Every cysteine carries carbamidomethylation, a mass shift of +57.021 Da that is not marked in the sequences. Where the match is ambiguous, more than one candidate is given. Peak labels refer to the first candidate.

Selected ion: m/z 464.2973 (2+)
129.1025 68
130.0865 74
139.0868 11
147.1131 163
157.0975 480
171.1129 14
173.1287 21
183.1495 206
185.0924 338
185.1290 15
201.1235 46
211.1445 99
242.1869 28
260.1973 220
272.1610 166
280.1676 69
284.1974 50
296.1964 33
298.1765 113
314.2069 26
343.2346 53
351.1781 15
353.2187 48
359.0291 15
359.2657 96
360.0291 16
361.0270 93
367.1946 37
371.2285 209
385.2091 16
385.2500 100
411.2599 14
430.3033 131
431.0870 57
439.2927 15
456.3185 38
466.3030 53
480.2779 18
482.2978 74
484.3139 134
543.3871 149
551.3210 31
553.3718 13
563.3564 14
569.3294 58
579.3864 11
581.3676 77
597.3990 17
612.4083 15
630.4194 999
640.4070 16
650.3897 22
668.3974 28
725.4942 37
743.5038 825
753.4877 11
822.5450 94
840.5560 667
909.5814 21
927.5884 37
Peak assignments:
147.11 y1 +K
260.20 y2 +I
359.27 y3 +V
430.30 y4 +A
543.39 y5 +L
630.42 y6 +S
743.50 y7 +L
840.56 y8 +P
185.09 b2 +SP
298.18 b3 +L
385.21 b4 +S
569.33 b6 +LA
668.40 b7 +V
129.10 y1-H2O
130.09 y1-NH3
242.19 y2-H2O
612.41 y6-H2O
725.49 y7-H2O
822.55 y8-H2O
280.17 b3-H2O
367.19 b4-H2O
480.28 b5-H2O
551.32 b6-H2O
650.39 b7-H2O
157.10 a2
640.41 a7
927.59 parent
171.11 internal AV
173.13 internal LS-CO
183.15 internal PL-CO
185.13 internal LA
201.12 internal LS
211.14 internal PL
272.16 internal SLA
284.20 internal LAV
296.20 internal LSL-H2O
314.21 internal LSL
371.23 internal SLAV
411.26 internal PLSL
482.30 internal PLSLA
581.37 internal PLSLAV
What it could be: {"SPLSLAVIK": "99%"}
Modifications: none | Chemical formula: C43H78N10O12 | Theoretical neutral mass: 926.5801 Da | Precursor mass error: -0.0 ppm | Intensity explained: 89% | Backbone bonds with an ion: 8 of 8 | Protein: Protein Gawky isoform X1 (LOC113492080, A0A7E5VA61) | Location: 1095-1103 | Measured neutral mass: 926.580 Da

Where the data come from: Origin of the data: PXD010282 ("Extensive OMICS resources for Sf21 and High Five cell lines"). Species listed for the study: Spodoptera frugiperda and Trichoplusia ni. Recorded for this sample: strain: High Five; material: cells; extract: tryptic peptides, high pH reversed-phase prefractionated; method: MaxQuant Andromeda peak list, HCD FTMS. The protein sample was treated with trypsin for digestion. Fragment m/z values are singly charged equivalents where a charge could be assigned, and as recorded otherwise.